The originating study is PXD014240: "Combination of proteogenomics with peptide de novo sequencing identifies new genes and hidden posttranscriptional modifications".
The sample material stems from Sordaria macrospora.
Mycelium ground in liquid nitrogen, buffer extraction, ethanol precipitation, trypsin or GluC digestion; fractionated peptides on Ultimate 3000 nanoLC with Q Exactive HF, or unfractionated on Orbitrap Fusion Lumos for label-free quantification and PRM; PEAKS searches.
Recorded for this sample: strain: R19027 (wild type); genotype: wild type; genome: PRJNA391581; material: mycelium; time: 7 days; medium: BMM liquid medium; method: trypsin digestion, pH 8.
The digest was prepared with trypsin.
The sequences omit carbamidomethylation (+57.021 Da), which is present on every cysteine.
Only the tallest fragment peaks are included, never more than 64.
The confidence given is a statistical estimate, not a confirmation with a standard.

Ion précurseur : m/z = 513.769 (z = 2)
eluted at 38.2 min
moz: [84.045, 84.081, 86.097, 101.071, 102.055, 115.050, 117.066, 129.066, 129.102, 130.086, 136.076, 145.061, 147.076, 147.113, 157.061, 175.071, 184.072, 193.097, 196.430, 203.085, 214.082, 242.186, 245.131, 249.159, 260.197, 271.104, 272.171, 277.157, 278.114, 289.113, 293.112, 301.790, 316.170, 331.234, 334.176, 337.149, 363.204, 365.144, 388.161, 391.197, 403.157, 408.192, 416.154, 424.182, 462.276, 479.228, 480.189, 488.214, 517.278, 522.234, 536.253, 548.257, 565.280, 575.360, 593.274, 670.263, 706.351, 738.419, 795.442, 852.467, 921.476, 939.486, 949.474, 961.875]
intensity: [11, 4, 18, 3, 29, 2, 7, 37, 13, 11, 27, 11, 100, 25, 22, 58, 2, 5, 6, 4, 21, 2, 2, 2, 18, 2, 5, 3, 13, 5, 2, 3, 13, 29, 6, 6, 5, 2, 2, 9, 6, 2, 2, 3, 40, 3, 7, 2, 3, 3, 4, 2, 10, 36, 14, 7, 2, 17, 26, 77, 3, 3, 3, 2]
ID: SSGGYIMALK - secure, 99%
Elemental formula: C45H75N11O14S | Theoretical neutral mass: 1025.5216 Da | Explained intensity: 77% | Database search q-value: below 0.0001 | Precursor neutral mass: 1025.523 Da
Annotation: {"147.11": "y1", "260.20": "y2", "331.23": "y3", "462.28": "y4", "575.36": "y5", "738.42": "y6", "795.44": "y7", "852.47": "y8", "939.49": "y9", "175.07": "b2", "289.11": "b4", "129.10": "y1-18", "130.09": "y1-17", "242.19": "y2-18", "921.48": "y9-18", "157.06": "b2-18", "214.08": "b3-18", "271.10": "b4-18", "147.08": "a2", "115.05": "GG internal", "117.07": "SG-28 internal", "145.06": "SG internal", "203.09": "MA internal", "245.13": "IM internal", "249.16": "YI-28 internal", "277.16": "YI internal", "278.11": "GGY internal", "316.17": "IMA internal", "334.18": "GYI internal", "365.14": "SGGY internal", "391.20": "GGYI internal", "408.19": "YIM internal", "479.23": "YIMA internal", "84.08": "imm(K-17)", "86.10": "imm(L/I)", "136.08": "imm(Y)"}